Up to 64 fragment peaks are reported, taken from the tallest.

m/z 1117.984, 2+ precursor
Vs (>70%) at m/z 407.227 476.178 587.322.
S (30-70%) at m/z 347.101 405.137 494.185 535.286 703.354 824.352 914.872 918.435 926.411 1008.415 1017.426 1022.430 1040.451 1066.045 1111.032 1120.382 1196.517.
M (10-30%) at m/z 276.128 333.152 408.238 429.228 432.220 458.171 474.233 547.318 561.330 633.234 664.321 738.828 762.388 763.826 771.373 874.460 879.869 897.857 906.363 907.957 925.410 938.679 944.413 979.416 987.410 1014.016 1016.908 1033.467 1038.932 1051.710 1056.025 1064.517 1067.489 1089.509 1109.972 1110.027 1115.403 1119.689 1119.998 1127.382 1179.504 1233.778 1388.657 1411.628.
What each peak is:
y4	407.227
y6 +GA	535.286
y7 +E	664.321
y8 +C(cam)	824.352
y9 +T	925.410
b4	474.233
b5 +L	587.322
b8 +DSE	918.435
b9 +D	1033.467
b10 +Y	1196.517
b12 +NT	1411.628
y10-NH3	1022.430
b7-H2O	771.373
internal C(cam)EG	347.101
internal DYNT	494.185
Match: LC(cam)SLLDSEDYNTC(cam)EGAFGAL [0.99]
Modifications: carbamidomethylation on C2 and carbamidomethylation on C13; Formula: C94H143N23O36S2; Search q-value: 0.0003; Source protein: Transportin-1 (TNPO1, Q92973); Location: 141-160; Organism: Homo sapiens

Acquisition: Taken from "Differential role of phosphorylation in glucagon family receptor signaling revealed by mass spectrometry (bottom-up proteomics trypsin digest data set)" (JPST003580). Sample from Homo sapiens. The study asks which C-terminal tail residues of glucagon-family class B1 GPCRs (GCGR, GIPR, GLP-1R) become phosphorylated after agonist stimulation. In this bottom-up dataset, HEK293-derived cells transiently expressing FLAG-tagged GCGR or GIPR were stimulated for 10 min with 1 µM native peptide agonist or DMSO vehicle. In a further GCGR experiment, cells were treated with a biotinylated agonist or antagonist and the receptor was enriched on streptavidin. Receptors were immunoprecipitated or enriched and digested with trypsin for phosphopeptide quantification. Sample conditions: strain: FreeStyle 293-F; material: cells; treatment: vehicle (DMSO); time: 10 min. Digested with trypsin.